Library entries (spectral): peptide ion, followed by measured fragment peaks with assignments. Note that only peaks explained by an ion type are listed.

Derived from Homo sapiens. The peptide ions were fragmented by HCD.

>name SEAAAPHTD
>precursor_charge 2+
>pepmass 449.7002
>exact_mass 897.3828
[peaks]
102.055 | 0.05 = E immonium
110.072 | 0.08 = H immonium
115.087 | 0.05 = AA-CO internal
143.082 | 0.04 = AA internal
189.087 | 1.00 = a2
207.124 | 0.05 = PH-CO internal
214.119 | 0.02 = AAA internal
217.082 | 0.85 = b2
235.119 | 0.33 = PH internal
239.114 | 0.02 = HT internal
270.109 | 0.02 = b3-H2O
288.119 | 0.22 = b3
306.156 | 0.02 = APH internal
336.167 | 0.04 = PHT internal
354.141 | 0.08 = y3-H2O
372.152 | 0.22 = y3
377.193 | 0.02 = AAPH internal
469.205 | 0.59 = y4
522.230 | 0.02 = y5-H2O
540.241 | 0.11 = y5
593.268 | 0.05 = y6-H2O
611.279 | 0.15 = y6
664.307 | 0.12 = b7
682.316 | 0.53 = y7
Assignment confidence: 99%